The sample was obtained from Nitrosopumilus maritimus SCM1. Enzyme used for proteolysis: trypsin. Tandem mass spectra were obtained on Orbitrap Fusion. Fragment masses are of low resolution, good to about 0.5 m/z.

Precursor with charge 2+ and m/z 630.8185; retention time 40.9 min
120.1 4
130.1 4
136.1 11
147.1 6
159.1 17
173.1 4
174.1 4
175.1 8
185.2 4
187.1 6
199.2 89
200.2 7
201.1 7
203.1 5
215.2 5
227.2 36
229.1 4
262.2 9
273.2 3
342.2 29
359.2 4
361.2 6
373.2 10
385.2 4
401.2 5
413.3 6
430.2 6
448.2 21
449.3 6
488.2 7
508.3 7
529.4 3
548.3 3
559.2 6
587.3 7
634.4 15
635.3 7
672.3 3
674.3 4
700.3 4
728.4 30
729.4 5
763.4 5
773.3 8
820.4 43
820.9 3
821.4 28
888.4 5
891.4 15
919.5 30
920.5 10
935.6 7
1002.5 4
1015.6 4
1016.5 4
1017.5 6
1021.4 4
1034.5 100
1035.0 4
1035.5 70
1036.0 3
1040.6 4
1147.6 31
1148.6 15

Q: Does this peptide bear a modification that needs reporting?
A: No, none.

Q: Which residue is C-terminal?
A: K = lysine.

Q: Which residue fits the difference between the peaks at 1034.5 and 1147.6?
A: Gap of 113.1 observed, consistent with residue mass 113.1 for leucine or isoleucine (L/I).

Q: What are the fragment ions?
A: {"y_1": 147.1, "y_2": 262.2, "y_3": 448.2, "y_4": 634.4, "y_5": 763.4, "y_6": 820.4, "y_7": 919.5, "y_8": 1034.5, "y_9": 1147.6, "b_2": 227.2, "b_3": 342.2, "y_1-NH3": 130.1, "y_3-H2O": 430.2, "y_5-H2O(2+)": 373.2, "y_8-NH3": 1017.5, "a_2": 199.2, "a_4": 413.3, "immonium W": 159.1, "y_3 iso1": 449.3, "y_4 iso1": 635.3, "y_7 iso1": 920.5, "y_9 iso1": 1148.6}

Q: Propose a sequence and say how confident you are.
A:
1. ILDVGEWWDK [firm, 99%]